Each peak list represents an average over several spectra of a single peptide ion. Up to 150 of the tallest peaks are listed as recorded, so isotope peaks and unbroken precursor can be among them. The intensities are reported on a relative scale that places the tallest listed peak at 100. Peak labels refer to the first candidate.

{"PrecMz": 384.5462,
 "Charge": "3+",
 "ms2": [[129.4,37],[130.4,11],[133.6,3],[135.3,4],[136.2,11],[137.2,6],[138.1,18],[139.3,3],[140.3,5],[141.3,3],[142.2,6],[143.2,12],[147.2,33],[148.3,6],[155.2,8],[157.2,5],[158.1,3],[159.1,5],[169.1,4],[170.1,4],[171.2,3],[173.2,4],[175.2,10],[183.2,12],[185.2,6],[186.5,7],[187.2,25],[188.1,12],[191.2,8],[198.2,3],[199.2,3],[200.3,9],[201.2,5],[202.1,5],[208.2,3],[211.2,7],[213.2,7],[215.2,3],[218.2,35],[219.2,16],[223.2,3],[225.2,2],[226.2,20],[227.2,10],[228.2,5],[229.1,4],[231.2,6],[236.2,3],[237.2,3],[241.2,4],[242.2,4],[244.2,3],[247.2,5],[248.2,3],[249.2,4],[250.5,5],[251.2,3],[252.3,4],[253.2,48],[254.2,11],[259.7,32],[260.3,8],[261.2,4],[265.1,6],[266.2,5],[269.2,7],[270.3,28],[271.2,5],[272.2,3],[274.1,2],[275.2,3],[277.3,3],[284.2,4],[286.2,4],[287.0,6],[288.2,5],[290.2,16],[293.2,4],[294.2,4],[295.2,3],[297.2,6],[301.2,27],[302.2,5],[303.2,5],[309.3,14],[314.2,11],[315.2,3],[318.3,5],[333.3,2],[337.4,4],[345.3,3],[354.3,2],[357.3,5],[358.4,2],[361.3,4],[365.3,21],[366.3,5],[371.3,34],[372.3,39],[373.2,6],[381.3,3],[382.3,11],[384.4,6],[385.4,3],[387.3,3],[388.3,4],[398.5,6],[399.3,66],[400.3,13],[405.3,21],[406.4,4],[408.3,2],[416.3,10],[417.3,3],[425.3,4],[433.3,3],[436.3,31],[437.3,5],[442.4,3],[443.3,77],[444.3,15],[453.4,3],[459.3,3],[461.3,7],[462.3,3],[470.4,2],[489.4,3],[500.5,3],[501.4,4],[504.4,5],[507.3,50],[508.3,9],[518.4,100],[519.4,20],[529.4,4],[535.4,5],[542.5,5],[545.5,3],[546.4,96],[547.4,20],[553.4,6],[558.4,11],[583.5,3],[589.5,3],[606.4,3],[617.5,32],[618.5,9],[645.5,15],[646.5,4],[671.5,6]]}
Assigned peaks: y1 = 147.2; y2 = 218.2; y3 = 365.3; y3++ = 183.2; y4 = 436.3; y5 = 507.3; y6 = 606.4; b2 = 270.3; b3 = 399.3; b4 = 546.4; b5 = 645.5; b2-NH3 = 253.2; b3-NH3 = 382.3; b5-H2O++ = 314.2; a3 = 371.3; y2-H2O or b3++ = 200.3; y3 iso1 = 366.3; b3 iso1 = 400.3; y4 iso1 = 437.3; y5 iso1 = 508.3; b4 iso1 = 547.4; b5 iso1 = 646.5
Plausible peptides:
* IREFVAAM[Oxidation]AK: near certain, 99%
Mods: oxidation on M8; Calculated monoisotopic mass: 1150.6169 Da

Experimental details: The sample derives from Zea mays. MS2 fragmentation method: HCD. Fragment tolerance: 0.5 m/z.